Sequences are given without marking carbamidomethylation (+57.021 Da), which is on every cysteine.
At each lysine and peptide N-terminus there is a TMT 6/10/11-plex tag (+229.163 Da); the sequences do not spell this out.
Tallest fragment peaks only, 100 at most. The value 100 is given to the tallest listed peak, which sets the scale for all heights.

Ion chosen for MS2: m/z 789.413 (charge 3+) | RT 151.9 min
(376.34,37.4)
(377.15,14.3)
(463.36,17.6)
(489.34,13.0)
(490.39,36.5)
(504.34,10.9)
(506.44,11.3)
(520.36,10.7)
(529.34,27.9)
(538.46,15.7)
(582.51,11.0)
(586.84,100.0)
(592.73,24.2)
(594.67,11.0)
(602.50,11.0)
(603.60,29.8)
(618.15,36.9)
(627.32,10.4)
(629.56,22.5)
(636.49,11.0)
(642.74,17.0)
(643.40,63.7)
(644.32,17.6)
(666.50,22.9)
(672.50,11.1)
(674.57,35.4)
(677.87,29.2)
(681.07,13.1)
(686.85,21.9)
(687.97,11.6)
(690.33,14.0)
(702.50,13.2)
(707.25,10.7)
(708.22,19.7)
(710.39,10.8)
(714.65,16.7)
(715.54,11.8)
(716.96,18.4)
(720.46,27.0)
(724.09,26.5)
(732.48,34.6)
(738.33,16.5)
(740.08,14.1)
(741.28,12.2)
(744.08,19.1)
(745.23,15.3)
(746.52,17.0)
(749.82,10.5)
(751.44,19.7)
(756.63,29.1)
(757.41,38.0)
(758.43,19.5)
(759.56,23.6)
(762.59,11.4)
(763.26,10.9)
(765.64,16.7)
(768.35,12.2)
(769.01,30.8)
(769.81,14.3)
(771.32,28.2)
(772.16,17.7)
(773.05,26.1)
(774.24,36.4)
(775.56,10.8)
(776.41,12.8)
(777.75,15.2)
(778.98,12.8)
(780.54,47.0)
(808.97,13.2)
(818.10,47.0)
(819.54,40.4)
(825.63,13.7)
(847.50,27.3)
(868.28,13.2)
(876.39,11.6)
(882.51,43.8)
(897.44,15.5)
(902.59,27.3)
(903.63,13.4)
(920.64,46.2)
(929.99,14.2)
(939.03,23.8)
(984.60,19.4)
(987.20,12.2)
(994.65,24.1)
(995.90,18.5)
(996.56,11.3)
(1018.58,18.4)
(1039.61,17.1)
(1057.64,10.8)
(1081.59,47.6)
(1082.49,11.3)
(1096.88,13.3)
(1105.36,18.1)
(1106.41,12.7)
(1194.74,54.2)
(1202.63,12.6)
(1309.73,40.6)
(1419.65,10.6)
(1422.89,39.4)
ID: VDEFVTHN[Deamidated]LSFDEINK
How sure: 0.99
Mods: deamidation on N8
Matched intensity: 41%
Source protein: Alcohol dehydrogenase class-3 (ADH5, P11766)
Protein positions: 342-357
Species: Homo sapiens
Observed mass: 2365.217 Da
Ion assignments: y1 376.34, y2 490.39, b7++ 529.34, b8++ 586.84, y3 603.60, b9++ 643.40, b10++ 686.85, b4 720.46, y10++ 724.09, y4 732.48, y11++ 774.24, b12++ 818.10, b5 819.54, y5 847.50, b13++ 882.51, y13++ 897.44, b6 920.64, b14++ 939.03, y6 994.65, b7-H2O 1039.61, b7 1057.64, y7 1081.59, y7 13C 1082.49, y8 1194.74, y9 1309.73

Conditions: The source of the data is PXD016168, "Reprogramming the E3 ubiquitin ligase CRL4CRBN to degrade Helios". Species sampled: Homo sapiens. Sample conditions: run type: fraction series; strain: Jurkat; material: cells; health: T-cell acute lymphoblastic leukemia cell line; time: 4 hours; tmt channels: vehicle (DMSO) x3, ALV1 1 µM, ALV2 1 µM; fraction: 23. Enzyme used for proteolysis: trypsin. Which instrument and fragmentation? Orbitrap Fusion Lumos and CID. MS2 resolution: low (0.5 m/z tolerance).